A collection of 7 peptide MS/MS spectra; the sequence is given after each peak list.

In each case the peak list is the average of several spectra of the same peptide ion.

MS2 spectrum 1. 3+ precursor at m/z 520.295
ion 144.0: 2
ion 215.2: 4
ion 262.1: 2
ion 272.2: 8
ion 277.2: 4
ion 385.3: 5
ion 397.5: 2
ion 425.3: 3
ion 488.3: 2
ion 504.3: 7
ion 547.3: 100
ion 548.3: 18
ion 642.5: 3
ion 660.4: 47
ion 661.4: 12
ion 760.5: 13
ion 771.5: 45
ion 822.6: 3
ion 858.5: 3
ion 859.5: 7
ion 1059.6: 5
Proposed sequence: RFNELQVDGVLLR
Confidence: strong
Modifications: none
Chemical formula: C69H115N21O20
Fragment matches:
| m/z | ion |
|---|---|
| 547.3 | b4 |
| 548.3 | b4 isotope |
| 642.5 | b5-H2O |
| 660.4 | b5 |
| 661.4 | b5 isotope |
| 760.5 | a6 |
| 771.5 | y7 |
| 1059.6 | b9 |

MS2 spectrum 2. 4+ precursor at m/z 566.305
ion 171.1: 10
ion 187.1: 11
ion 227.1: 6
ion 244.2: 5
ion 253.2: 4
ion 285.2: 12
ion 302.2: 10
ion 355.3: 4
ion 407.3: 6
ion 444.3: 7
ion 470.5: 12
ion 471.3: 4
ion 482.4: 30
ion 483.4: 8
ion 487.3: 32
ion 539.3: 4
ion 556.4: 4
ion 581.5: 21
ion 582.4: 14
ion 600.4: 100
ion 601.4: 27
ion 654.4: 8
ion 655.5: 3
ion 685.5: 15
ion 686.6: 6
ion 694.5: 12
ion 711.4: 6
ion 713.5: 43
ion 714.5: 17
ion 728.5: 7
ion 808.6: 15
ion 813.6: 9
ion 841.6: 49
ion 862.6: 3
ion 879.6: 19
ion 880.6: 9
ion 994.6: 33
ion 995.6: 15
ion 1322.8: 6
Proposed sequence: SRENLLQVAAWDANLVTPHK
Confidence: very strong
Modifications: none
Chemical formula: C100H160N30O30
Fragment matches:
| m/z | ion |
|---|---|
| 187.1 | b3++ |
| 227.1 | b2-NH3 |
| 244.2 | b2 |
| 355.3 | b3-H2O |
| 482.4 | y4 |
| 483.4 | y4 isotope |
| 487.3 | b4 |
| 581.5 | y5 |
| 600.4 | b5 |
| 601.4 | b5 isotope |
| 685.5 | a6 |
| 694.5 | y6 |
| 711.4 | y13++ |
| 713.5 | b6 |
| 714.5 | b6 isotope |
| 808.6 | y7 |
| 813.6 | a7 |
| 841.6 | b7 or b15++ |
| 862.6 | y8-NH3 |
| 879.6 | y8 |
| 880.6 | y8 isotope |
| 994.6 | y9 |
| 995.6 | y9 isotope |
| 1322.8 | y12 |

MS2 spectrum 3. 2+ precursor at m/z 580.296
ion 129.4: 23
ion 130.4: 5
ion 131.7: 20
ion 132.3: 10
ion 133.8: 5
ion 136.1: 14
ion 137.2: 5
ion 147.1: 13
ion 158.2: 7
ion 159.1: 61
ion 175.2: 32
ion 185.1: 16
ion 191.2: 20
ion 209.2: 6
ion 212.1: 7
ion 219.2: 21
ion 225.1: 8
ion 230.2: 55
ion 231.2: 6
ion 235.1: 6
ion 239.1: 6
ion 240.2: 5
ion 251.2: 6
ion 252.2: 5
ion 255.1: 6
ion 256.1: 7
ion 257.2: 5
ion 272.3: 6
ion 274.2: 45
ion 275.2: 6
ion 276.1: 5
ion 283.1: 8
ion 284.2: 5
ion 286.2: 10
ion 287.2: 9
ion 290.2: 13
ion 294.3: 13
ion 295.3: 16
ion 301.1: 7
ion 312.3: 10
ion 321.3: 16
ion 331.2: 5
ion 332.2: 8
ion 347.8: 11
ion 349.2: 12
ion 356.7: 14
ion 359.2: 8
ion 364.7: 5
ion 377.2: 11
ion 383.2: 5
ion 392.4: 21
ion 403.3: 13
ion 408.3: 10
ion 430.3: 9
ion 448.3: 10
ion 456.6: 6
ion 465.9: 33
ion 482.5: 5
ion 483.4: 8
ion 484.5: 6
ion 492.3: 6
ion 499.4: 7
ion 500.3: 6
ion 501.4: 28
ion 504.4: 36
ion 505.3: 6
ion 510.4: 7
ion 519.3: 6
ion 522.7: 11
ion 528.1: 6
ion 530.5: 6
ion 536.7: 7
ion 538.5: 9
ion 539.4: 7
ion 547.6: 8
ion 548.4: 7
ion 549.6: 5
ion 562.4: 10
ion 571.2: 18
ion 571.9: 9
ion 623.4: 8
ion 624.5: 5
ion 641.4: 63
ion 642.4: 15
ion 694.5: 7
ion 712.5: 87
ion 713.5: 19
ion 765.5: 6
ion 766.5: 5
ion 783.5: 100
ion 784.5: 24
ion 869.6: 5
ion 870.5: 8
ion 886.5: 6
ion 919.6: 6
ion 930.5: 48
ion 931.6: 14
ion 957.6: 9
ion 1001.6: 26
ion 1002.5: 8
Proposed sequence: SAAFAAHTEVR
Confidence: very strong
Modifications: none
Chemical formula: C50H78N16O16
Fragment matches:
| m/z | ion |
|---|---|
| 158.2 | y1-NH3 |
| 159.1 | b2 |
| 175.2 | y1 |
| 212.1 | b3-H2O |
| 230.2 | b3 |
| 274.2 | y2 |
| 321.3 | y5++ |
| 349.2 | a4 |
| 356.7 | y6++ |
| 359.2 | b4-H2O |
| 377.2 | b4 |
| 392.4 | y7++ |
| 403.3 | y3 |
| 430.3 | b5-H2O |
| 448.3 | b5 |
| 465.9 | y8++ |
| 501.4 | y9++ or b6-H2O |
| 504.4 | y4 |
| 505.3 | y4 isotope |
| 519.3 | b6 |
| 623.4 | y5-H2O |
| 641.4 | y5 |
| 642.4 | y5 isotope |
| 712.5 | y6 |
| 713.5 | y6 isotope |
| 765.5 | y7-H2O |
| 783.5 | y7 |
| 784.5 | y7 isotope |
| 886.5 | b9 |
| 930.5 | y8 |
| 931.6 | y8 isotope |
| 1001.6 | y9 |
| 1002.5 | y9 isotope |

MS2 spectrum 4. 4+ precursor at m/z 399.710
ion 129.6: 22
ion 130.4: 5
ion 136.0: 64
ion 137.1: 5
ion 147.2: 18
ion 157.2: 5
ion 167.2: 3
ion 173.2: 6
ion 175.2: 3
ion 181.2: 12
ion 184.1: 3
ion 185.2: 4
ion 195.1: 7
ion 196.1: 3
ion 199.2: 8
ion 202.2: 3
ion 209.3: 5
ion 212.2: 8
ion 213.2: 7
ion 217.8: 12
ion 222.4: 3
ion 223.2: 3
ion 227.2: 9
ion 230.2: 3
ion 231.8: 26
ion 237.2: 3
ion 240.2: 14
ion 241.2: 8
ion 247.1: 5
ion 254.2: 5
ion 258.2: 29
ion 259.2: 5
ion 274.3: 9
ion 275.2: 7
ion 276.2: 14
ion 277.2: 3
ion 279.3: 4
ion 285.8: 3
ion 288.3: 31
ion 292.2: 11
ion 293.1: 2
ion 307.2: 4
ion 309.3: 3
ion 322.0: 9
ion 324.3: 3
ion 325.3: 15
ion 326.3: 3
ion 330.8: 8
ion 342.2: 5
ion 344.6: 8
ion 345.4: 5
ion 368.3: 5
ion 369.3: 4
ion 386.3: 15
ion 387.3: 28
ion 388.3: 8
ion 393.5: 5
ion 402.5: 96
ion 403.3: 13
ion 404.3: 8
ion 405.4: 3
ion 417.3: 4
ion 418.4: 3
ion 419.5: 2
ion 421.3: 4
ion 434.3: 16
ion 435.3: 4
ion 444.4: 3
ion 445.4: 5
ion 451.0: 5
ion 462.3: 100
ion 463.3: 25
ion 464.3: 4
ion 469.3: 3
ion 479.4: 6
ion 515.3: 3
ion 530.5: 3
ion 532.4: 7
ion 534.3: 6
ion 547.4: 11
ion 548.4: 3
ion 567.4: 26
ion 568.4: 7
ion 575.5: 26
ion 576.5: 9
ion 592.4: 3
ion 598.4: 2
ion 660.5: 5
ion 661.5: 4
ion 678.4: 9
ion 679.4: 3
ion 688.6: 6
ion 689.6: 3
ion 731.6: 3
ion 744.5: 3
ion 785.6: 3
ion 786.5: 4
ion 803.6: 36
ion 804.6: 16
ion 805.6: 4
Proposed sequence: RPAHLLDPEYQEK
Confidence: very strong
Modifications: none
Chemical formula: C71H110N20O22
Fragment matches:
| m/z | ion |
|---|---|
| 136.0 | imm Y |
| 147.2 | y1 |
| 231.8 | b4++ |
| 254.2 | b2 |
| 258.2 | y2-H2O |
| 276.2 | y2 |
| 288.3 | b5++ |
| 307.2 | b3-H2O |
| 325.3 | b3 |
| 386.3 | y3-H2O |
| 387.3 | y3-NH3 |
| 388.3 | y3-NH3 isotope |
| 402.5 | b7++ |
| 404.3 | y3 |
| 405.4 | y3 isotope |
| 434.3 | a4 |
| 444.4 | b4-H2O |
| 462.3 | b4 |
| 463.3 | b4 isotope |
| 547.4 | a5 |
| 567.4 | y4 |
| 568.4 | y4 isotope |
| 575.5 | b5 |
| 576.5 | b5 isotope |
| 678.4 | y5-H2O |
| 688.6 | b6 |
| 689.6 | b6 isotope |
| 803.6 | b7 |
| 804.6 | b7 isotope |

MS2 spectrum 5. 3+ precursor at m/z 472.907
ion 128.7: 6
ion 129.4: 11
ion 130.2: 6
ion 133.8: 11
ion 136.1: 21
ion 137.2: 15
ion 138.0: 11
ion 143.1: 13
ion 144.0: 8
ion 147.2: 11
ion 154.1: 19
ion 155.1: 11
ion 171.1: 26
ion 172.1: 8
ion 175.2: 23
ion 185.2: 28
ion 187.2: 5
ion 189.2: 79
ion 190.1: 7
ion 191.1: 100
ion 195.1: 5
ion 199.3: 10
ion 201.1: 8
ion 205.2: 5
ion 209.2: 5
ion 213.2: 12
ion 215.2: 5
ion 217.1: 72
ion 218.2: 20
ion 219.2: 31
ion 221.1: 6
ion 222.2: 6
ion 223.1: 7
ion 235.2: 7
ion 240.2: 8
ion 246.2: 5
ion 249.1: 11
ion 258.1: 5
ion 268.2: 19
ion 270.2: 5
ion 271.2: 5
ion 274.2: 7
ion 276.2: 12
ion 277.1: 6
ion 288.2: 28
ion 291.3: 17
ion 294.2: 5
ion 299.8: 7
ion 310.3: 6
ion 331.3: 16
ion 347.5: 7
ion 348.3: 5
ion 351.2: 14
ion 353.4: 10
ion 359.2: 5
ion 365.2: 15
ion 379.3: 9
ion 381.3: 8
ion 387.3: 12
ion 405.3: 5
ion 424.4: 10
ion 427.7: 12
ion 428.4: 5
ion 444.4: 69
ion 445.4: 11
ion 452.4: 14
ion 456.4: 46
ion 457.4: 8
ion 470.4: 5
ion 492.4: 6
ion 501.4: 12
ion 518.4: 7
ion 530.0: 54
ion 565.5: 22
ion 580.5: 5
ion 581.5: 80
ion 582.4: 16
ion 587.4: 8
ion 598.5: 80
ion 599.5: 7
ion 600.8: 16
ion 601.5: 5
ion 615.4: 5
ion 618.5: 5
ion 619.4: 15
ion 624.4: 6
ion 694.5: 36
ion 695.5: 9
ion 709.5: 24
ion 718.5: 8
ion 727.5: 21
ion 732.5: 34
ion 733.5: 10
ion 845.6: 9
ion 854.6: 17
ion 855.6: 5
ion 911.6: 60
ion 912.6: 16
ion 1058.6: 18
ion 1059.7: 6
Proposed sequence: SEAAFGC(cam)LHGVIR
Confidence: very strong
Modifications: carbamidomethylation on C7
Chemical formula: C61H97N19O18S
Fragment matches:
| m/z | ion |
|---|---|
| 175.2 | y1 |
| 189.2 | a2 |
| 217.1 | b2 |
| 288.2 | b3 or y2 |
| 291.3 | y5++ |
| 331.3 | a4 |
| 353.4 | b7-H2O++ |
| 359.2 | b4 |
| 387.3 | y3 |
| 427.7 | y7++ |
| 444.4 | y4 |
| 445.4 | y4 isotope |
| 456.4 | y8++ |
| 530.0 | y9++ |
| 565.5 | y10++ or b11++ |
| 581.5 | y5 |
| 582.4 | y5 isotope |
| 600.8 | y11++ |
| 694.5 | y6 |
| 695.5 | y6 isotope |
| 854.6 | y7 |
| 855.6 | y7 isotope |
| 911.6 | y8 |
| 912.6 | y8 isotope |
| 1058.6 | y9 |
| 1059.7 | y9 isotope |

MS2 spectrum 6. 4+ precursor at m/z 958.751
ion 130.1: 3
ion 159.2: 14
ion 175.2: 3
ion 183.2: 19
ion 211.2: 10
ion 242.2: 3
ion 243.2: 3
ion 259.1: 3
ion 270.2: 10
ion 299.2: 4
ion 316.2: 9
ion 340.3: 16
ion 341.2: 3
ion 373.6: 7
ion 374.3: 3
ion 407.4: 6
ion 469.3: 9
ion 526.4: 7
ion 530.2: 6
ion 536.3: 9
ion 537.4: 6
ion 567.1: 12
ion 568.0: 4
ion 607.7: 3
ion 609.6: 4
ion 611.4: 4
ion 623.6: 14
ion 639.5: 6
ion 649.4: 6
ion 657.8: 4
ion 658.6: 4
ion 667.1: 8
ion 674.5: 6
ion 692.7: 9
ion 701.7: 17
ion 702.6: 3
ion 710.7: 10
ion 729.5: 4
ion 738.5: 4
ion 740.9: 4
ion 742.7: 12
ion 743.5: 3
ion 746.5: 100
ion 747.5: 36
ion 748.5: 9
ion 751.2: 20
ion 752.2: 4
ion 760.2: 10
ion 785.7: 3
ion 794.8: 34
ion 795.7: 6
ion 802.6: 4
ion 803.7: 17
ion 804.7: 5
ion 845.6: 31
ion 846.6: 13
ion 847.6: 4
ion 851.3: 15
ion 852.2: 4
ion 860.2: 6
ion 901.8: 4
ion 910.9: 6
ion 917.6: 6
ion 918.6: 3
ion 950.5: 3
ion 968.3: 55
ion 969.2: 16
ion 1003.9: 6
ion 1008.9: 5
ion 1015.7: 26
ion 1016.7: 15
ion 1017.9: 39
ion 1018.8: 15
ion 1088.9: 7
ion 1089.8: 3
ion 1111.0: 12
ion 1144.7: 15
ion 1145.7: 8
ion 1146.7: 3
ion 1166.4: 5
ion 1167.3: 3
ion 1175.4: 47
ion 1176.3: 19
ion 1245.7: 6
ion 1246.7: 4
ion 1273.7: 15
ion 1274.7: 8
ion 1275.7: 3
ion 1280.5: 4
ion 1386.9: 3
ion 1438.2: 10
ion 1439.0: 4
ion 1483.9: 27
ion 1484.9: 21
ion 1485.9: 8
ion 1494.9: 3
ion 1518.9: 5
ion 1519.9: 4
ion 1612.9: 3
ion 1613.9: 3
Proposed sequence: RIPGLHQ(deam)DTIISSVSITDVWEPIEEGLVPLEMTR
Confidence: very strong
Modifications: deamidation on Q7
Chemical formula: C170H275N43O55S
Fragment matches:
| m/z | ion |
|---|---|
| 159.2 | imm W |
| 175.2 | y1 |
| 242.2 | a2 |
| 270.2 | b2 |
| 536.3 | y4 |
| 567.1 | b10++ |
| 623.6 | b11++ |
| 649.4 | y5 |
| 667.1 | b12++ |
| 674.5 | b6 |
| 710.7 | b13++ |
| 729.5 | y6-NH3 |
| 742.7 | y13++ |
| 746.5 | y6 |
| 747.5 | y6 isotope |
| 760.2 | b14++ |
| 803.7 | b15++ |
| 845.6 | y7 |
| 846.6 | y7 isotope |
| 860.2 | b16++ |
| 968.3 | b18++ |
| 1015.7 | y9 |
| 1016.7 | y9 isotope |
| 1017.9 | b19++ |
| 1111.0 | b20++ |
| 1144.7 | y10 |
| 1145.7 | y10 isotope |
| 1175.4 | b21++ |
| 1245.7 | b11 |
| 1246.7 | b11 isotope |
| 1273.7 | y11 |
| 1274.7 | y11 isotope |
| 1280.5 | b23++ |
| 1386.9 | y12 |
| 1438.2 | b26++ |
| 1483.9 | y13 |
| 1484.9 | y13 isotope |
| 1518.9 | b14 |
| 1519.9 | b14 isotope |
| 1612.9 | y14 |
| 1613.9 | y14 isotope |

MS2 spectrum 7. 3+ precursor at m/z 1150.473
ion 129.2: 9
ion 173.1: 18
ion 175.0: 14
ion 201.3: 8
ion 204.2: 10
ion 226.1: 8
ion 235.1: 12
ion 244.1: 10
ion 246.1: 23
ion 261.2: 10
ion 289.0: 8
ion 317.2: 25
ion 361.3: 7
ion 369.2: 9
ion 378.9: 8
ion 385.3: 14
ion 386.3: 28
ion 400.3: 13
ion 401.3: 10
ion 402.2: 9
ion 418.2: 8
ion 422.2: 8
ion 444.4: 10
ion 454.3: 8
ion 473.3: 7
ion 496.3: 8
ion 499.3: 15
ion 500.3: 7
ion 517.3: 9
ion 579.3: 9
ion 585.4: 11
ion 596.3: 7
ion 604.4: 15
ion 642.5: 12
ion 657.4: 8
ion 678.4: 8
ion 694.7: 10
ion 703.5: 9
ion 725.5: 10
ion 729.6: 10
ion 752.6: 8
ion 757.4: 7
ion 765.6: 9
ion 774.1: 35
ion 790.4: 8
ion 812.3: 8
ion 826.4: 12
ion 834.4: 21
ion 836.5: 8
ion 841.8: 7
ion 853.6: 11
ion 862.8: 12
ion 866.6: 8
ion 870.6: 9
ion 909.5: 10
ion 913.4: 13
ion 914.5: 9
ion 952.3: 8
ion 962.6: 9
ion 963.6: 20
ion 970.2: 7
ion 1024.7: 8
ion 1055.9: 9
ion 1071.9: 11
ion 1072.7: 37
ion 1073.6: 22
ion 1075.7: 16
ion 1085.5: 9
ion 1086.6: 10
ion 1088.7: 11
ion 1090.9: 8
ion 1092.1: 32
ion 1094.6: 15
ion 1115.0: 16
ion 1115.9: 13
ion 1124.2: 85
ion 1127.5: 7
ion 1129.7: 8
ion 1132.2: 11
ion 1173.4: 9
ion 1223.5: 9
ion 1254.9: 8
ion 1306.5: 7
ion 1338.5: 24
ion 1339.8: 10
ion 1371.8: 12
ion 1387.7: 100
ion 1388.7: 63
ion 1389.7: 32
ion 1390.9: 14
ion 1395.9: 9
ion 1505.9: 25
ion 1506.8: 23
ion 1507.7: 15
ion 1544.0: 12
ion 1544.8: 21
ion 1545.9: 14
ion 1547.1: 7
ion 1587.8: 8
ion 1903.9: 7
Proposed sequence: SLNESEDVDVDPHAM(ox)DNNIDEMEMVNEDAR
Confidence: very strong
Modifications: oxidation on M15
Chemical formula: C136H213N39O60S3
Fragment matches:
| m/z | ion |
|---|---|
| 173.1 | a2 |
| 175.0 | y1 |
| 201.3 | b2 |
| 246.1 | y2 |
| 361.3 | y3 |
| 418.2 | y7++ |
| 444.4 | b4 |
| 473.3 | y4-NH3 |
| 604.4 | y5 |
| 703.5 | y6 |
| 757.4 | b7-H2O |
| 834.4 | y7 |
| 962.6 | y16-H2O++ |
| 963.6 | y8 |
| 1075.7 | y18++ |
| 1088.7 | b10 |
| 1094.6 | y9 |
| 1124.2 | y19++ |
| 1223.5 | y10 |
| 1338.5 | y11 |
| 1395.9 | y24++ |

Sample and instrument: Derived from Zea mays. Acquired with HCD fragmentation. The fragment scans are low resolution (about ±0.5 m/z).